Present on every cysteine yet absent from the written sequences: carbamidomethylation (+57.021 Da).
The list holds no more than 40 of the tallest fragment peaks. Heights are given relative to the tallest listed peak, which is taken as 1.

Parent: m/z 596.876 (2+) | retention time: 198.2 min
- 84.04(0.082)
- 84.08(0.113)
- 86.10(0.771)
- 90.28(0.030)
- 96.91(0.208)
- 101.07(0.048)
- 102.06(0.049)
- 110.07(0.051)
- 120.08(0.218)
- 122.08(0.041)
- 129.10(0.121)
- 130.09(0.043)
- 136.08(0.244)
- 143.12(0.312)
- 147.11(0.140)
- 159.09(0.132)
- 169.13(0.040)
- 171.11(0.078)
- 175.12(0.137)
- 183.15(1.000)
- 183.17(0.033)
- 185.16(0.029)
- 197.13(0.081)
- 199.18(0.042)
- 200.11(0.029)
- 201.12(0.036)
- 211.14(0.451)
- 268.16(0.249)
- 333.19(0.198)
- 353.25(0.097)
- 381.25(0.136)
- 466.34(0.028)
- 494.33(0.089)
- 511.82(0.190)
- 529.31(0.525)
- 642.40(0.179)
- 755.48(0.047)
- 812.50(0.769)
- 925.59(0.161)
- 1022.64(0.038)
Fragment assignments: 147.11 -> y1, 333.19 -> y2, 529.31 -> y4, 642.40 -> y5, 755.48 -> y6, 812.50 -> y7, 925.59 -> y8, 1022.64 -> y9, 511.82 -> y9++, 171.11 -> b2, 268.16 -> b3, 381.25 -> b4, 129.10 -> y1-H2O, 130.09 -> y1-NH3, 143.12 -> a2, 353.25 -> a4, 169.13 -> internal-PV-CO, 183.15 -> internal-IP-CO, 197.13 -> internal-PV, 211.14 -> internal-IP, 494.33 -> internal-PLGIL, 84.08 -> immonium K-NH3, 86.10 -> immonium L/I, 159.09 -> immonium W
Likeliest peptide: GIPLGILPVWK
Certainty: 0.99
Molecular formula: C60H97N13O12 | Share of listed intensity explained: 82% | Backbone bonds with an ion: 8 of 10 | Precursor neutral mass: 1191.737 Da

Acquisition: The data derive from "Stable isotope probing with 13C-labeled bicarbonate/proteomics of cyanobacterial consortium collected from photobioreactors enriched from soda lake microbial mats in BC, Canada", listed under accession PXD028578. The sample is from Phormidium sp. OSCR. Cell pellets lysed in SDT buffer with bead beating and heating; FASP tryptic digestion; nanoLC on 50 cm PepMap C18 column, 260 min gradient, Q Exactive Plus Orbitrap; 13C/12C of peptides by Calis-p. Sample details: material: cell pellet; treatment: 13C-bicarbonate (2% 13C); setting: stirred photobioreactor, 16:8 h light:dark. Cleaved with trypsin. Which fragmentation method? HCD.